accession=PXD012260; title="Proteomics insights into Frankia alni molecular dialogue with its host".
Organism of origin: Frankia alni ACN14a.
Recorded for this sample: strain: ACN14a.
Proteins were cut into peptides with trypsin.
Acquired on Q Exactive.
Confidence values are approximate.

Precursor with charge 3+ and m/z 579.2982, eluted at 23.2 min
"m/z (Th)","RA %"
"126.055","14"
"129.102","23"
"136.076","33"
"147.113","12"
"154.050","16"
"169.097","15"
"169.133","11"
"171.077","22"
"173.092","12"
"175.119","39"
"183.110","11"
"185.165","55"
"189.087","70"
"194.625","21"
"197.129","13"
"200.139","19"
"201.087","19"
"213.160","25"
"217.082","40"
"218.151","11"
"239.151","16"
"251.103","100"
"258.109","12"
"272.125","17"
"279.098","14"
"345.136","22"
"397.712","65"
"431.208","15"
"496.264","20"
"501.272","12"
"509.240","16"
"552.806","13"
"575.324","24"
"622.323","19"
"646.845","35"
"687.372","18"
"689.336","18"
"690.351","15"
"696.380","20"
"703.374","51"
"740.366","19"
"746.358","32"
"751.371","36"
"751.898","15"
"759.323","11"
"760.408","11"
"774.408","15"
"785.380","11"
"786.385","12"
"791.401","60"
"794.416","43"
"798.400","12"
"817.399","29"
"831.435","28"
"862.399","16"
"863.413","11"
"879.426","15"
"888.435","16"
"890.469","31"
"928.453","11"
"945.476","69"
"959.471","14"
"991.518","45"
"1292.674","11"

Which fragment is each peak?
129.102 [y1-H2O]; 147.113 [y1]; 189.087 [a2]; 217.082 [b2]; 345.136 [b3]; 496.264 [y9++]; 552.806 [y10++]; 575.324 [y5]; 646.845 [y12++]; 687.372 [y13-H2O++]; 690.351 [y6]; 696.380 [y13++]; 751.898 [y14-NH3++]; 760.408 [y14++]; 786.385 [b15-H2O++]; 791.401 [y7]; 890.469 [y8]; 928.453 [b9-NH3]; 945.476 [b9]; 991.518 [y9]; 1292.674 [y12]

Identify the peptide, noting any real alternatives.
SEQVSTLTVTDNRTGK (0.99)
Probably co-isolated: AEAAAGPGWSSR/2 at m/z 580.28, with 175.119 [y1]; 201.087 [b2]; 272.125 [b3]; 689.336 [y6]; 746.358 [y7]; 817.399 [y8]; 888.435 [y9]; 959.471 [y10]